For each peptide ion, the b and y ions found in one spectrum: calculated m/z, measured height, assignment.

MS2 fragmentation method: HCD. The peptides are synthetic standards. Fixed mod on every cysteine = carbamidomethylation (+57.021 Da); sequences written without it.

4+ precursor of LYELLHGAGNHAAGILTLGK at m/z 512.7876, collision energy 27
147.113[30] = y1
204.134[60] = y2
277.155[110] = b2
317.218[40] = y3
402.540[50] = b11^3
406.197[70] = b3
418.266[30] = y4
426.219[20] = b12^3
472.928[120] = y15^3
490.798[40] = y10^2
510.623[60] = y16^3
519.281[20] = b4
531.350[30] = y5
548.318[150] = y17^3
591.332[800] = y18^3
603.307[20] = b11^2
611.849[10] = y13^2
640.359[320] = y14^2
645.686[1000] = y19^3
701.456[110] = y7
702.855[50] = b14^2
708.889[220] = y15^2
759.397[50] = b15^2
765.431[110] = y16^2
772.493[270] = y8
821.973[60] = y17^2
843.530[120] = y9

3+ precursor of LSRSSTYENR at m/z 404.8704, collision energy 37
175.119[460] = y1
201.123[30] = b2
289.162[960] = y2
291.138[20] = y4^2
357.224[120] = b3
418.204[1000] = y3
444.257[70] = b4
506.744[50] = y8^2
531.289[180] = b5
550.260[630] = y9^2
581.268[590] = y4
632.336[210] = b6
682.315[170] = y5
769.348[60] = y6
795.400[20] = b7
856.380[150] = y7

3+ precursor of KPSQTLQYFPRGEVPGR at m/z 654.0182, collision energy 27
157.097[20] = b3^2
175.119[80] = y1
226.155[200] = b2
313.187[10] = b3
329.193[40] = y3
428.262[70] = y4
434.243[50] = y8^2
507.778[60] = y9^2
542.293[20] = b5
589.309[80] = y10^2
614.326[30] = y6
653.339[530] = y11^2
709.881[110] = y12^2
760.404[220] = y13^2
766.896[40] = b13^2
783.436[20] = b7
816.431[70] = b14^2
824.434[200] = y14^2
867.950[660] = y15^2
893.468[40] = b16^2
916.476[1000] = y16^2
946.499[20] = b8